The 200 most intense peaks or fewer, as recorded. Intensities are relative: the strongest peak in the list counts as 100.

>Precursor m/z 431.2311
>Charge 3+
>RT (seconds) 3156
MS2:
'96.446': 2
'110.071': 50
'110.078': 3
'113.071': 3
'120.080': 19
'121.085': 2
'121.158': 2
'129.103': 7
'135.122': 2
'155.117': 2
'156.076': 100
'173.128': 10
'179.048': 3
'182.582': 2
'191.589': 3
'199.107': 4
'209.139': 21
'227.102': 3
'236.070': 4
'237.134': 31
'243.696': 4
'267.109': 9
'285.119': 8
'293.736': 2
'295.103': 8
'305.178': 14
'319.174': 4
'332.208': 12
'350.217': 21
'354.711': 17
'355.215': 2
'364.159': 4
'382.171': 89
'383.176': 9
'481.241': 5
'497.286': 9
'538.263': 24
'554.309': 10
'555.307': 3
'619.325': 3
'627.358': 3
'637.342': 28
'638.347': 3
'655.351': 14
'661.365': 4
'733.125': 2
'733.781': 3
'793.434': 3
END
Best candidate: HVLFGTVGVPEH
Est. probability: 99%
Mods: none | Elemental formula: C60H90N16O16 | Calculated monoisotopic mass: 1290.6721 Da | Precursor error: -0.5 ppm | Share of listed intensity explained: 79% | Cleavages seen: 10 of 11 | From protein: Thy-1 membrane glycoprotein (THY1, P04216) | Residues: 61-72
Fragment annotation: 110.071 [Imm-H], 120.080 [Imm-F], 121.085 [Imm-F 13C], 156.076 [y_1+], 182.582 [y_3-H2O++], 191.589 [y_3++], 199.107 [int PE-CO], 209.139 [a_2+], 227.102 [int PE], 237.134 [b_2+], 267.109 [y_2-H2O+], 285.119 [y_2+], 319.174 [y_6++], 332.208 [b_3-H2O+], 350.217 [b_3+], 364.159 [y_3-H2O+], 382.171 [y_3+], 383.176 [y_3+ 13C], 481.241 [y_4+], 497.286 [b_4+], 538.263 [y_5+], 554.309 [b_5+], 555.307 [b_5+ 13C], 619.325 [y_6-H2O+], 627.358 [a_6+], 655.351 [b_6+], 793.434 [b_8-H2O+]

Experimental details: The material is from Homo sapiens. Sample details: strain: HCA2-hTert; material: primary fibroblasts; genotype: ATG7 knockout; treatment: heavy SILAC labeling (13C6 Arg, 13C6 Lys); time: 6 days of labeling; medium: SILAC MEM with 15% dialyzed FBS; setting: confluent quiescent culture. Note that fragmentation was by HCD.